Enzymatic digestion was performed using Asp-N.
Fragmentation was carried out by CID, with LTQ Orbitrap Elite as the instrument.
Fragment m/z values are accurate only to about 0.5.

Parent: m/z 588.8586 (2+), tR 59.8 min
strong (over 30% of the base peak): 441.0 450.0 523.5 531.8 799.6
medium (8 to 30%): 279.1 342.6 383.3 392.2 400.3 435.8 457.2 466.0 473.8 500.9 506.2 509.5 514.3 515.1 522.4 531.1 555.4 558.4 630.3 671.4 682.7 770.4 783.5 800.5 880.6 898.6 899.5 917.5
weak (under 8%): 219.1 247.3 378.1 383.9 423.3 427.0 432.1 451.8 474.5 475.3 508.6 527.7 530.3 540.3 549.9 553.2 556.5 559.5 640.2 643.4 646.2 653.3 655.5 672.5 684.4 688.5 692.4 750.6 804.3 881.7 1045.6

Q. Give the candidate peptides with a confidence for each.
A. DGRKTIKVFL
Conf.: 0.99
Not ruled out: none

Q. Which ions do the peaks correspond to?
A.
* 523.5 = b9 2+
* 531.8 = y9 2+
* 441.0 = b8-H2O 2+
* 450.0 = b8 2+
* 799.6 = b7
* 800.5 = b7 isotope
* 898.6 = b8
* 671.4 = b6
* 279.1 = y2
* 400.3 = b7 2+
* 506.2 = y4
* 457.2 = b4
* 899.5 = b8 isotope
* 880.6 = b8-H2O
* 558.4 = b5
* 540.3 = b5-H2O
* 530.3 = a5
* 1045.6 = b9
* 643.4 = a6
* 378.1 = y3
* 653.3 = b6-H2O
* 672.5 = b6 isotope
* 881.7 = b8-H2O isotope

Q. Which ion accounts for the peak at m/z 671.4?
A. m/z 671.4 is identified as b6, representing the first 6 residues (DGRKTI), charge 1+.

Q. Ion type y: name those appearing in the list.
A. y2, y3, y4 and y9.

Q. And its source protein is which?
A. Small ribosomal subunit protein eS7 (rps7, Q10101), residues 147 to 156.

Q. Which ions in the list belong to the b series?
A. b4, b5, b6, b7, b8 and b9.